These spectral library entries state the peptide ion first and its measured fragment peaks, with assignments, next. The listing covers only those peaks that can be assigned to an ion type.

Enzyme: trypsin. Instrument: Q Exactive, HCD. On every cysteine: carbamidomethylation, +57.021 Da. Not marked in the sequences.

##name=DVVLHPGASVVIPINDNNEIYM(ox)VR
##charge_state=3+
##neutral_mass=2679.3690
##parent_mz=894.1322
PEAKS
187.11: 11 = a2
211.14: 18 = IP internal
274.19: 11 = y2
314.17: 14 = b3
325.19: 13 = PIN internal
357.18: 46 = NEI internal
421.22: 13 = y3
440.21: 12 = PIND internal
511.29: 11 = PGASVV internal
520.29: 13 = y4-CH4SO
536.32: 15 = a5
564.31: 38 = b5
584.29: 35 = y4
633.37: 11 = y5-CH4SO
697.37: 19 = y5
747.36: 32 = y12^2
761.43: 11 = a8
789.43: 12 = b8
876.46: 29 = b9
940.46: 30 = y7
957.52: 21 = b10-H2O
975.53: 52 = b10
1054.50: 15 = y8
1074.59: 100 = b11
1169.52: 11 = y9
1187.68: 73 = b12
1219.57: 28 = y10-CH4SO
1283.57: 31 = y10
1429.71: 42 = y12-CH4SO
1476.68: 12 = y12-NH3
1493.71: 47 = y12
1494.71: 48 = y12 isotope
Confidence: firm, 99%

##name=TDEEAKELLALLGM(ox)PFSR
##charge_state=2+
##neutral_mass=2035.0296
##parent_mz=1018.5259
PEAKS
175.12: 31 = y1
185.13: 9 = LA internal
200.14: 29 = AK internal
217.08: 37 = b2
245.08: 9 = DE internal
259.09: 19 = EE internal
312.12: 9 = EEA-H2O internal
330.13: 26 = EEA internal
346.12: 36 = b3
457.16: 12 = b4-H2O
475.17: 38 = b4
484.31: 10 = KELL internal
489.25: 11 = y4-NH3
506.27: 60 = y4
528.19: 13 = b5-H2O
546.20: 44 = b5
589.31: 10 = y5-CH4SO
646.33: 47 = y6-CH4SO
674.30: 8 = b6
710.33: 64 = y6
713.92: 21 = y13-CH4SO^2
745.92: 8 = y13^2
746.43: 9 = y13^2 isotope
759.41: 52 = y7-CH4SO
785.33: 29 = b7-H2O
803.34: 65 = b7
823.41: 50 = y7
872.50: 53 = y8-CH4SO
879.44: 11 = b16-NH3^2
910.49: 8 = y16^2
916.43: 50 = b8
936.50: 48 = y8
943.54: 90 = y9-CH4SO
986.53: 62 = precursor-CH4SO^2
987.03: 86 = precursor-CH4SO^2 isotope
1007.54: 72 = y9
1029.51: 23 = b9
1056.62: 92 = y10-CH4SO
1072.55: 10 = a10
1100.55: 13 = b10
1120.63: 50 = y10
1169.71: 68 = y11-CH4SO
1213.63: 25 = b11
1233.70: 41 = y11
1298.75: 100 = y12-CH4SO
1362.75: 43 = y12
1426.84: 27 = y13-CH4SO
1497.87: 21 = y14-CH4SO
Confidence: firm, 99%